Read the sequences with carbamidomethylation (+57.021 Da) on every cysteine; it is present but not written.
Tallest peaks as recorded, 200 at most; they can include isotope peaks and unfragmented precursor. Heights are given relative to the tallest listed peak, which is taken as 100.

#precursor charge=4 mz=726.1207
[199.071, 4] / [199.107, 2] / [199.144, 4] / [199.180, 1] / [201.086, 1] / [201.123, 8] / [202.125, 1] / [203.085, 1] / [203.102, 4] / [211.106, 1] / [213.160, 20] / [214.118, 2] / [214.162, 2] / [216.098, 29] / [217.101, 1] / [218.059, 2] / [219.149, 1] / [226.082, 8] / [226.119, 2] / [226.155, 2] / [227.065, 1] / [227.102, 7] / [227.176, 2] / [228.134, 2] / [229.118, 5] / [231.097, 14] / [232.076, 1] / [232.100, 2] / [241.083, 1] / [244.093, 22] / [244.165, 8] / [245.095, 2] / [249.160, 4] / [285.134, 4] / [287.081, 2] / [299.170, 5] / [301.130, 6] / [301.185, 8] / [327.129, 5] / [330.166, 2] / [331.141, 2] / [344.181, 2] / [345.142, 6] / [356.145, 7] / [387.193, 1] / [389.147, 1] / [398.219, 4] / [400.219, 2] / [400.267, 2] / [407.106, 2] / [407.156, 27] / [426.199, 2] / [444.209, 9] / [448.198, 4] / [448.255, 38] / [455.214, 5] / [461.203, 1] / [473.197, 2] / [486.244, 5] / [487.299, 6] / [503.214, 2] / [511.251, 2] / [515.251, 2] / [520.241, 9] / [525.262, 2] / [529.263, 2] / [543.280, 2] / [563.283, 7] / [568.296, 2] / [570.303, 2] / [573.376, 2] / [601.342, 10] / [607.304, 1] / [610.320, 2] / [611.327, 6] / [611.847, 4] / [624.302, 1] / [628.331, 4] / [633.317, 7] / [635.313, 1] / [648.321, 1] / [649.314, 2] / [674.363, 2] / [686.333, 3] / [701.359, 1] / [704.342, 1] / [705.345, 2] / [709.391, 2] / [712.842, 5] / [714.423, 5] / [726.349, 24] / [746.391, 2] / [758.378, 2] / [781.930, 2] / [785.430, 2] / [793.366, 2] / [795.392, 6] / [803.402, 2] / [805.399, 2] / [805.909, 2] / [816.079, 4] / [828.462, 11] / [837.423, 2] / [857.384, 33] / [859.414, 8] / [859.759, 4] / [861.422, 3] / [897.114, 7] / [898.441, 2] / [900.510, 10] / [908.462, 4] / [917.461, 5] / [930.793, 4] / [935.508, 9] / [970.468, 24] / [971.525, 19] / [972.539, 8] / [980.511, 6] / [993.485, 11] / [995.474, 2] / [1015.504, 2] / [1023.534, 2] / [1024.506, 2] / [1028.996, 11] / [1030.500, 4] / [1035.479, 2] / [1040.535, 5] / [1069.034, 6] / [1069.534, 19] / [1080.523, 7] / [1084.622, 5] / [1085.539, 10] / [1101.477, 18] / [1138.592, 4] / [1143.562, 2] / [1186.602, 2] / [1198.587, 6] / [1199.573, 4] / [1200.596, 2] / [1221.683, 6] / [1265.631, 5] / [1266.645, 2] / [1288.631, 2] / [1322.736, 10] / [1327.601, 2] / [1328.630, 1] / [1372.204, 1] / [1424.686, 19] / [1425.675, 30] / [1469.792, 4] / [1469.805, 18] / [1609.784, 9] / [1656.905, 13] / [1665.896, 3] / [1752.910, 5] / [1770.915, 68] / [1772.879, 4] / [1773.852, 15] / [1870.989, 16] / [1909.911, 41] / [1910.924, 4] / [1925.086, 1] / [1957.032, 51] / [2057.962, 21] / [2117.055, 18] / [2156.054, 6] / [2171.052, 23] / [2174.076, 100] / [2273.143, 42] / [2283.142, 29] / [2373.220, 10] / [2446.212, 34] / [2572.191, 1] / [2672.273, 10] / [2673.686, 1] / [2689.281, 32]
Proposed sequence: LVNEYLLFHYGKPEEVLMYDFGPK
Probability correct: 0.99
Next best: none
Modified residues: none
Chemical formula: C139H201N29O37S
Precursor mass error: +2.7 ppm
Matched intensity: 33%
Backbone bonds with an ion: 18 of 23
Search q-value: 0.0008
Organism: Nematostella vectensis
Neutral mass: 2900.454 Da
Residues the ladder does not order: L1-V2, N3-E4, G11-K12, M18-Y19, P23-K24
Ion assignments:
y2+ 244.165
y3+ 301.185
y4+ 448.255
y5+ 563.283
y7+ 857.384
y8+ 970.468
y9+ 1069.534
y10+ 1198.587
y11+ 1327.601
y12+ 1424.686
y12++ 712.842
y14+ 1609.784
y14++ 805.399
y15+ 1772.879
y16+ 1909.911
y17++ 1028.996
y17+++ 686.333
y18++ 1085.539
y19+ 2283.142
y20+ 2446.212
y20+++ 816.079
y22+ 2689.281
y22+++ 897.114
b2+ 213.160
y2-H2O+ 226.155
y22-NH3+ 2672.273
b7-NH3+ 828.462
b15-NH3++ 908.462
int PEE 356.145
int NEY-H2O 389.147
int LFH 398.219
int NEY 407.156
int FHY 448.198
int PEEV 455.214
int HYGK 486.244
int NEYL 520.241
int PEEVL 568.296
b2+ M+1 214.162
y16+ M+1 1910.924

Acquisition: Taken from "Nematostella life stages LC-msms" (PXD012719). The analysed material came from Nematostella vectensis. The proteins underwent trypsin digestion. Instrument: Q Exactive. These are deconvoluted peaks, so an ion of higher charge, the precursor included, can appear at its 1+ m/z.